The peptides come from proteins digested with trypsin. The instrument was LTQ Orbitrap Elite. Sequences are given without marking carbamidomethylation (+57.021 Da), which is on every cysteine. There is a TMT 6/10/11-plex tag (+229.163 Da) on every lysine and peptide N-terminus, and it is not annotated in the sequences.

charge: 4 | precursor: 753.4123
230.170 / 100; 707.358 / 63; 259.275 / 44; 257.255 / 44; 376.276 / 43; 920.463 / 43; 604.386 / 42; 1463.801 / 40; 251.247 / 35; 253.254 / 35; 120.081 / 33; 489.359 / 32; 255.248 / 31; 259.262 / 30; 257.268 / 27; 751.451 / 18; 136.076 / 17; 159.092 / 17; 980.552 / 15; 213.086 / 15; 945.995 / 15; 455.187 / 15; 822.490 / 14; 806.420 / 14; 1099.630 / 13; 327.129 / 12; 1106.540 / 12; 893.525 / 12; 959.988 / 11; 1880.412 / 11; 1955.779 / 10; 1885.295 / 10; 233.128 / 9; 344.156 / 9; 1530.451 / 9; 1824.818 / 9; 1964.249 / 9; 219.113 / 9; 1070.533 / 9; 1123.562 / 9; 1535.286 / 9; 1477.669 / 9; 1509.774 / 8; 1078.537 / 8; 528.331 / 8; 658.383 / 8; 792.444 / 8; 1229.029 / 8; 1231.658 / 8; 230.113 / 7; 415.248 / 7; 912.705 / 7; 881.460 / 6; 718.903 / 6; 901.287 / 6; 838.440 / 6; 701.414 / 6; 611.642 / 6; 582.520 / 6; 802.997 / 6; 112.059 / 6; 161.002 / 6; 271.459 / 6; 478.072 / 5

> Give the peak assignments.
y1 +K 376.28, y2 +L 489.36, y3 +D 604.39, y4 +F 751.45, y5 +A 822.49, y6 +A 893.53, y7 +S 980.55, b4 707.36, b5 +V 806.42, b6 +N 920.46, b7 +W 1106.54, b8 +K 1463.80, b10++ +PD 838.44, int. SAA 230.11, int. PDN 327.13, int. PDNQ 455.19, int. NWK 658.38, imm F 120.08, imm W 159.09, intact tag 230.17

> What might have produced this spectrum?
#1 TNFDVNWKPDNQISAAFDLK (confidence 99%)

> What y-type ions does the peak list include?
y1, y2, y3, y4, y5, y6 and y7.

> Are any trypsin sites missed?
None were missed.